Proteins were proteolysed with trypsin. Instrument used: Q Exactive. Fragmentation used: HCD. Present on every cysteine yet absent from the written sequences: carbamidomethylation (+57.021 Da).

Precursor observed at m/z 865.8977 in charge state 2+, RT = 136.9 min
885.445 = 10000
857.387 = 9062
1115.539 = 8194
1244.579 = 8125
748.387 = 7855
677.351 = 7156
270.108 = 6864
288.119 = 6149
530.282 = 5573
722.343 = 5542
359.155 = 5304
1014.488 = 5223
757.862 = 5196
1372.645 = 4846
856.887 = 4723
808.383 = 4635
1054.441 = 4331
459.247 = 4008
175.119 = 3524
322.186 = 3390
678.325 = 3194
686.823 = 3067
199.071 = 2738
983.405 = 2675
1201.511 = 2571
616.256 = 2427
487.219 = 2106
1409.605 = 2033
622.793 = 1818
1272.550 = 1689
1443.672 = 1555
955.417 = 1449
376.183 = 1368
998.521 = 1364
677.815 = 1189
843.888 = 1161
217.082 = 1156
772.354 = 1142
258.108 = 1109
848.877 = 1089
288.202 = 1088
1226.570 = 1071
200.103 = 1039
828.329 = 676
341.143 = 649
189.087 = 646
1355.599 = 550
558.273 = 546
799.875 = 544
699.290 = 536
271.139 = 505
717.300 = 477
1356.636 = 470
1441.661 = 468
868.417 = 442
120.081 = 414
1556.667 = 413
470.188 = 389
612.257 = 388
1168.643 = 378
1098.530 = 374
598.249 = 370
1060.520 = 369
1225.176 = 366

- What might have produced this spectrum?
  1. DTAAQETEHAFAHFR | 99%

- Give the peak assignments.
  885.445 y7 | 857.387 prec-NH3(2+) | 1115.539 y9 | 1244.579 y10 | 748.387 y6 | 677.351 y5 | 270.108 b3-H2O | 288.119 b3 | 530.282 y4 | 722.343 y12(2+) | 359.155 b4 | 1014.488 y8 | 757.862 y13(2+) | 1372.645 y11 | 856.887 prec-H2O(2+) | 808.383 y14(2+) | 1054.441 b10 | 459.247 y3 | 175.119 y1 | 322.186 y2 | 686.823 y11(2+) | 199.071 b2-H2O | 983.405 b9 | 1201.511 b11 | 616.256 b6 | 487.219 b5 | 1409.605 b13 | 622.793 y10(2+) | 1272.550 b12 | 1443.672 y12 | 955.417 a9 | 677.815 y11-H2O(2+) | 217.082 b2 | 258.108 internal QE | 1226.570 y10-H2O | 200.103 internal AQ | 828.329 b8-H2O | 341.143 b4-H2O | 189.087 a2 | 1355.599 y11-NH3 | 558.273 y9(2+) | 799.875 y14-NH3(2+) | 699.290 b7-H2O | 271.139 internal AAQ | 717.300 b7 | 868.417 y7-NH3 | 120.081 F immonium | 1556.667 b14 | 470.188 b5-NH3 | 598.249 b6-H2O

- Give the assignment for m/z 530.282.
  mz=530.282; ion=y4; description=the last 4 residues (AHFR), charge 1+